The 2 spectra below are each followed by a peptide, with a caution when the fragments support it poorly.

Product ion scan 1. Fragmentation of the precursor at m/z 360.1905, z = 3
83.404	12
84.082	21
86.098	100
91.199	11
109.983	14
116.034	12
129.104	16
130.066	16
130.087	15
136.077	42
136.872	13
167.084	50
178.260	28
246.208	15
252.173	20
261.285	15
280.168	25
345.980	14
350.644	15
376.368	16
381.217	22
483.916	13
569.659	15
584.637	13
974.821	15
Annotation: none
Top candidate: not identified
Observed mass: 1077.550 Da

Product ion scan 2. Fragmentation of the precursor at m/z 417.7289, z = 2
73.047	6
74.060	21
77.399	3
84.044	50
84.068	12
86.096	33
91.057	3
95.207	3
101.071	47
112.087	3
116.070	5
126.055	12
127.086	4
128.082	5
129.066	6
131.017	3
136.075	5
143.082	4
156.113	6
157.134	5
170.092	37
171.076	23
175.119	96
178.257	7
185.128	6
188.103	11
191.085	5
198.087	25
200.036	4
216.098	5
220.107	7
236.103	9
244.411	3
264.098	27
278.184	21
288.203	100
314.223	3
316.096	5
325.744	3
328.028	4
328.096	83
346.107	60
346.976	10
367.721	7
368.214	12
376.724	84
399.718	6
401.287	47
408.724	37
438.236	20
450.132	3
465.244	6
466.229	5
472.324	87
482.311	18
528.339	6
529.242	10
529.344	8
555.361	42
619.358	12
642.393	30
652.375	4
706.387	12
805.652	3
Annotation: y1 (175.119), y2 (288.203), y3 (401.287), y5 (619.358), y6 (706.387), b2 (129.066), b3 (216.098), y5-CH4SO (555.361), y6-CH4SO (642.393), b3-H2O (198.087), b6-H2O (529.242), a2 (101.071), a3 (188.103), precursor-H2O 2+ (408.724), imm L/I (86.096), imm R-NH3 (112.087)
Top candidate: GASAM[Oxidation]LLR, weak
Observed mass: 833.443 Da

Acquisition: Experimental condition: material: glutathione S-transferase protein. The protein sample was treated with trypsin for digestion. Fragmentation was done with HCD.